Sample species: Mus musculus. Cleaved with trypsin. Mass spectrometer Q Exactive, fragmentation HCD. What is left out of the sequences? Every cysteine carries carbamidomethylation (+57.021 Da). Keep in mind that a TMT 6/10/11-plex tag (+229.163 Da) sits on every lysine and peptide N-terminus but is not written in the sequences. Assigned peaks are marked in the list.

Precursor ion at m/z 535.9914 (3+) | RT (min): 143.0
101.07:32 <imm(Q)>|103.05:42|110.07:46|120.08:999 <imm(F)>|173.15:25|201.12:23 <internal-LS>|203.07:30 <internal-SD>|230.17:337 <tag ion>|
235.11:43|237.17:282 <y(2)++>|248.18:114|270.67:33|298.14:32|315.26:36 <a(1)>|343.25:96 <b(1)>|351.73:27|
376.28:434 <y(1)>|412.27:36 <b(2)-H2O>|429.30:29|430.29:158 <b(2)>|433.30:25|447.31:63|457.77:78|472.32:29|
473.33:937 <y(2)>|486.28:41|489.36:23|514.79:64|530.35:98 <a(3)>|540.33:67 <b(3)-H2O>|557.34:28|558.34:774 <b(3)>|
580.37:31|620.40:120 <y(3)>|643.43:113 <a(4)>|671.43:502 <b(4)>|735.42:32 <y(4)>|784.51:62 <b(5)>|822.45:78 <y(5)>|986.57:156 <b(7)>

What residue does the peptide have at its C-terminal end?
Lysine (K)

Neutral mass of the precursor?
By the relation M = (m/z − 1.00728) × 3, M is 1604.952 Da.

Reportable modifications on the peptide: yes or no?
No, none to report.

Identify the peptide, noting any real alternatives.
LSQILSDFPK, very strong, 99%

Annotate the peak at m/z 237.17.
m/z 237.17 represents y(2)++, namely the last 2 residues (PK), charge 2+.

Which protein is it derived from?
GTP-binding protein 4 (Gtpbp4, Q99ME9), residues 62 to 71.